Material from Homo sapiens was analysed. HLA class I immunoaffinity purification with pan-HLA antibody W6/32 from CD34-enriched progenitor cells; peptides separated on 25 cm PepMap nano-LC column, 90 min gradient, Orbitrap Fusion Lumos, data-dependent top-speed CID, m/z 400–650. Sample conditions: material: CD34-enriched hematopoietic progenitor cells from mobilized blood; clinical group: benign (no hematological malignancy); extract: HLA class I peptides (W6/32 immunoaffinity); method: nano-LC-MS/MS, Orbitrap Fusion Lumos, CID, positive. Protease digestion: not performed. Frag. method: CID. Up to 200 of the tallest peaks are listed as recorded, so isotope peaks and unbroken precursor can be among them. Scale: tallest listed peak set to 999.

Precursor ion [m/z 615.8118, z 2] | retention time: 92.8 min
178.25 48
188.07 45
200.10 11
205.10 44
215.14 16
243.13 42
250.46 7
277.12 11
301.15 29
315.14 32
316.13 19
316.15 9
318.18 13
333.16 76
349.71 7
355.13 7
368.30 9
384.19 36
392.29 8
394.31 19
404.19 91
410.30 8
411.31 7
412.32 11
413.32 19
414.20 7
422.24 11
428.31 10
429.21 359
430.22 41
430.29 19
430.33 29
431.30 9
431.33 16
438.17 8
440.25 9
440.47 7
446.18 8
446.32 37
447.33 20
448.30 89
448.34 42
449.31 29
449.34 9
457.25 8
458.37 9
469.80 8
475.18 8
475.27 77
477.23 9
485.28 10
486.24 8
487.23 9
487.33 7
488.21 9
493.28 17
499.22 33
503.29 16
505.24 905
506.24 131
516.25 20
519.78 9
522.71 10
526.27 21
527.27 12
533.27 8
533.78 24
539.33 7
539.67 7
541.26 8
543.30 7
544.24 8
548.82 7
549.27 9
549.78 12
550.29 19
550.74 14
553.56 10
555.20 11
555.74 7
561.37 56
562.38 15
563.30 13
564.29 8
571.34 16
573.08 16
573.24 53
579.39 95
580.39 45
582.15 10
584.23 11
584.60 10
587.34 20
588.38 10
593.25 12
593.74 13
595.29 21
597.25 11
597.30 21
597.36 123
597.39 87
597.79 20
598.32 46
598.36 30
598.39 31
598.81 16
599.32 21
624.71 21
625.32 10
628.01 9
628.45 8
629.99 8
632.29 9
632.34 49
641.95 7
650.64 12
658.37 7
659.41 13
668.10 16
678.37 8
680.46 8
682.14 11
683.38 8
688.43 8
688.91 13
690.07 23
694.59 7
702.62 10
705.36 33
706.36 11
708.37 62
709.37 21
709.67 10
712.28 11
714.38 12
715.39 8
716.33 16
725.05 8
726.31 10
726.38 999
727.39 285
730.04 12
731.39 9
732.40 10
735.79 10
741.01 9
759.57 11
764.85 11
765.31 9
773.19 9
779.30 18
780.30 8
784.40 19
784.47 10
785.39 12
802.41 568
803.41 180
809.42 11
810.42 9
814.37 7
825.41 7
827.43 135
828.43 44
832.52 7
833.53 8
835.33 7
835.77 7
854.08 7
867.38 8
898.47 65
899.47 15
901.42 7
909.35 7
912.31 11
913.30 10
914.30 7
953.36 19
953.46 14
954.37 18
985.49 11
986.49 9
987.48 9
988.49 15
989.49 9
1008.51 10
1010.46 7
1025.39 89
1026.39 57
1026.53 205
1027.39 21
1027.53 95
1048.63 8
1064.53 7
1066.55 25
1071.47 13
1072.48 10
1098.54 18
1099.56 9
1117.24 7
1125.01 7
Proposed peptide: LEWPSLTAQW 0.99
Mods: none
Chemical formula: C59H83N13O16
Matched intensity: 63%
Neutral mass: 1229.609 Da
Order not fixed by the main ion series: L1-E2, S5-L6
Assignments:
200.10 → int AQ
205.10 → y1
215.14 → a2
243.13 → b2
301.15 → int TAQ
315.14 → y2-H2O
316.13 → y2-NH3
316.15 → y2-H2O iso1
333.16 → y2
404.19 → y3
429.21 → b3
430.22 → b3 iso1
487.23 → y4-H2O
488.21 → y4-NH3
505.24 → y4
506.24 → y4 iso1
526.27 → b4
527.27 → b4 iso1
595.29 → b5-H2O
598.32 → int PSLTAQ
705.36 → y6
706.36 → y6 iso1
708.37 → b6-H2O
709.37 → b6-H2O iso1
726.38 → b6
727.39 → b6 iso1
784.40 → y7-H2O
802.41 → y7
803.41 → y7 iso1
809.42 → b7-H2O
810.42 → b7-H2O iso1
827.43 → b7
828.43 → b7 iso1
898.47 → b8
899.47 → b8 iso1
988.49 → y8
989.49 → y8 iso1
1008.51 → b9-H2O
1026.53 → b9
1027.53 → b9 iso1